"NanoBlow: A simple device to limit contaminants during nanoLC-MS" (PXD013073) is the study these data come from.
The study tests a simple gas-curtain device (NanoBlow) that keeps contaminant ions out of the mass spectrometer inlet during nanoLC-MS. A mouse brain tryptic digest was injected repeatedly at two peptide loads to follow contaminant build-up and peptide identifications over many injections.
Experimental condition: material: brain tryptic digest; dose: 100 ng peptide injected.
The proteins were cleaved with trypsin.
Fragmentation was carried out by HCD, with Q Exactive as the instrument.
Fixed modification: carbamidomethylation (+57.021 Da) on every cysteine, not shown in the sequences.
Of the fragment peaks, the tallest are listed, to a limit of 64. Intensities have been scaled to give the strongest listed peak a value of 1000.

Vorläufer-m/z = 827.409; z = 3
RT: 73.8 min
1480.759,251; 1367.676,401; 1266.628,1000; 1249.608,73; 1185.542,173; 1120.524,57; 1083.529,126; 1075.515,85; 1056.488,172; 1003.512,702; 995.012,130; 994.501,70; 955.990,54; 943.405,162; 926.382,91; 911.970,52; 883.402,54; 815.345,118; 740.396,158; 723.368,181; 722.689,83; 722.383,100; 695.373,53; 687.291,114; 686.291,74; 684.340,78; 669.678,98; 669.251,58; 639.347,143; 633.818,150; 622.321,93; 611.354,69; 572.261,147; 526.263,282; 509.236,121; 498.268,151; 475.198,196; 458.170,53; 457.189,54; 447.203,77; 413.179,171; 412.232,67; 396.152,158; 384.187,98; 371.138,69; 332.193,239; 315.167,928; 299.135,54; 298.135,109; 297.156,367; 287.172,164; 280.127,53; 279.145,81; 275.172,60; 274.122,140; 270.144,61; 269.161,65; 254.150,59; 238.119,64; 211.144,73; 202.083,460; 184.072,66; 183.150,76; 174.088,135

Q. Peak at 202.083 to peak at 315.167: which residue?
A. Observed 113.084, residue mass 113.084, matched to leucine or isoleucine (L/I).

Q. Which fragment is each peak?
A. 174.088 is a2, 183.150 is internal PL-CO, 184.072 is b2-H2O, 202.083 is b2, 211.144 is internal PL, 274.122 is internal LC, 275.172 is y2, 287.172 is a3, 297.156 is b3-H2O, 299.135 is internal PSGG, 315.167 is b3, 412.232 is y3, 413.179 is internal PSGGN, 447.203 is a4, 457.189 is b4-H2O, 458.170 is b4-NH3, 475.198 is b4, 526.263 is internal PSGGNI, 633.818 is y10^2, 684.340 is y11^2, 687.291 is y5, 695.373 is internal PLLQQD, 722.689 is y19^3, 815.345 is y6, 926.382 is y7-NH3, 943.405 is y7, 994.501 is y18-H2O^2, 1003.512 is y18^2, 1056.488 is y8, 1083.529 is y19^2, 1249.608 is y10-NH3, 1266.628 is y10, 1367.676 is y11, 1480.759 is y12

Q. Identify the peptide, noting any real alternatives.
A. NSLCPSGGNILTPLLQQDCHQK
Match confidence: almost certain, 99%
Not ruled out: none